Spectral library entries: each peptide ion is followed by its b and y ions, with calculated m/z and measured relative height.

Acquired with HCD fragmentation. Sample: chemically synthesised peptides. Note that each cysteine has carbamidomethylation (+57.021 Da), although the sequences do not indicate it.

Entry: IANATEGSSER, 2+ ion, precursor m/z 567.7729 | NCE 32
175.119 9 y1
185.128 41 b2
299.171 33 b3
304.162 3 y2
370.208 8 b4
383.172 3 y7++
391.194 5 y3
471.256 1 b5
475.712 4 y9++
478.226 8 y4
535.247 53 y5
600.299 2 b6
664.290 59 y6
765.337 100 y7
836.374 42 y8
950.417 86 y9
1021.454 48 y10

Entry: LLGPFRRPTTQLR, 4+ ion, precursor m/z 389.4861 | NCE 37
175.119 86 y1
227.175 5 b2
288.203 15 y2
358.208 5 y6++
416.262 16 y3
423.247 5 b11+++
424.583 9 y10+++
436.259 15 y7++
443.590 95 y11+++
481.284 100 y12+++
514.310 5 y8++
517.309 30 y4
570.338 8 b10++
587.844 3 y9++
618.357 18 y5
634.367 19 b11++
636.370 7 y10++
664.881 5 y11++
715.410 67 y6

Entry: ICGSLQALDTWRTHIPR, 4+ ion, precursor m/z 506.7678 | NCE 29
175.119 2 y1
272.172 5 y2
274.122 9 b2
331.143 1 b3
356.202 2 y8+++
385.256 2 y3
390.235 2 y6++
394.544 3 y9+++
418.175 14 b4
432.239 7 y10+++
455.918 3 y11+++
483.275 8 y7++
498.604 1 y12+++
531.260 13 b5
533.799 35 y8++
536.299 2 y13+++
584.316 3 y15+++
591.312 100 y9++
623.362 2 y5
637.660 12 y16+++
647.854 58 y10++
659.318 6 b6
683.373 89 y11++
730.355 10 b7
747.402 19 y12++
803.944 6 y13++
847.460 5 y14++
875.971 2 y15++

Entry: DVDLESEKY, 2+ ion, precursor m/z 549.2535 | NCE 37
182.081 100 y1
215.103 40 b2
310.176 49 y2
330.130 44 b3
439.219 11 y3
526.251 21 y4
655.293 21 y5
768.377 16 y6
883.404 47 y7

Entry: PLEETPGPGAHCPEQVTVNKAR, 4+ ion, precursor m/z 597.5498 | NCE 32
175.119 24 y1
211.144 67 b2
340.187 24 b3
344.709 27 y6++
374.251 18 y3
469.229 30 b4
488.294 55 y4
555.283 30 y15+++
570.277 42 b5
571.320 12 y10++
574.290 33 y16+++
587.362 58 y5
606.641 70 y17+++
640.323 18 y18+++
688.410 100 y6
719.865 12 y12++
724.351 21 b7
726.352 21 y20+++
736.827 18 b14++
755.383 21 y13++
787.478 30 y7
800.857 21 b15++
832.420 30 y15++
860.931 15 y16++
909.457 94 y17++
959.981 12 y18++
1141.632 18 y10

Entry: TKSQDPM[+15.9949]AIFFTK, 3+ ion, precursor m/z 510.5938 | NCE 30
147.113 13 y1
230.150 30 b2
248.160 24 y2
280.637 2 b5++
317.182 4 b3
329.164 16 b6++
395.229 22 y3
402.681 12 b7++
437.231 1 y7++
438.200 9 b8++
445.241 6 b4
485.757 100 y8++
494.742 1 b9++
542.297 54 y4
560.267 65 b5
655.381 29 y5
657.320 7 b6
714.863 2 y12++
726.419 66 y6
804.356 8 b7
873.454 17 y7
875.393 15 b8
970.507 12 y8
1085.534 2 y9

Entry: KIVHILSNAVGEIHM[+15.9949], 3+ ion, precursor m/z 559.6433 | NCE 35
166.053 23 y1
239.660 8 b4++
242.186 4 b2
273.123 12 y4++
296.202 13 b5++
301.634 1 y5++
303.112 100 y2
341.255 6 b3
351.168 7 y6++
352.745 16 b6++
396.261 12 b7++
416.196 34 y3
453.282 32 b8++
478.314 50 b4
488.801 33 b9++
545.239 6 y4
591.398 26 b5
602.260 95 y5
668.838 1 y12++
701.329 23 y6
704.482 7 b6
772.366 7 y7
791.514 4 b7
886.409 2 y8
905.557 7 b8
973.441 5 y9
976.594 17 b9

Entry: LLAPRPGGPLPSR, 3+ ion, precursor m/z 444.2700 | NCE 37
175.119 21 y1
227.175 22 b2
262.151 1 y2
359.204 13 y3
390.722 8 y8++
468.772 6 y9++
472.288 2 y4
517.299 39 y10++
552.817 100 y11++
569.341 3 y5
609.359 42 y12++
626.362 3 y6
683.383 7 y7
780.436 58 y8
859.515 4 b9

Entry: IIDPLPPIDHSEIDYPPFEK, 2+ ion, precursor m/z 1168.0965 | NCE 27
147.113 1 y1
227.175 2 b2
276.155 1 y2
342.202 6 b3
423.224 5 y3
439.255 13 b4
520.277 7 y4
552.339 10 b5
617.329 39 y5
649.392 2 b6
780.393 29 y6
843.904 1 y14++
892.430 100 y15++
895.420 3 y7
948.973 1 y16++
974.556 2 b9
997.499 41 y17++
1008.504 1 y8
1055.012 10 y18++
1095.044 2 b19++
1224.578 3 y10
1361.637 6 y11
1476.664 3 y12
1555.800 11 b14
1686.801 5 y14
1718.864 10 b15
1783.854 17 y15
1993.991 2 y17

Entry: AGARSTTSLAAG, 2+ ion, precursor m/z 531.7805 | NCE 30
129.066 1 b2
147.076 79 y2
200.103 1 b3
218.114 24 y3
323.169 1 b7++
331.198 2 y4
356.204 4 b4
366.685 19 b8++
423.227 89 b9++
432.233 1 y9++
443.236 2 b5
458.746 63 b10++
494.265 6 b11++
544.284 5 b6
645.331 10 b7
732.363 68 b8
845.448 100 b9
916.485 95 b10

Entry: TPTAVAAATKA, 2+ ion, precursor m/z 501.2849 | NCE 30
199.108 55 b2
218.150 30 y2
300.155 11 b3
316.192 3 y7++
319.198 18 y3
371.193 26 b4
390.235 12 y4
450.761 100 y10++
456.761 6 b10++
461.272 27 y5
470.261 23 b5
532.309 66 y6
541.298 8 b6
612.335 11 b7
631.377 52 y7
683.372 11 b8
702.414 49 y8
784.420 5 b9
803.462 84 y9
900.515 8 y10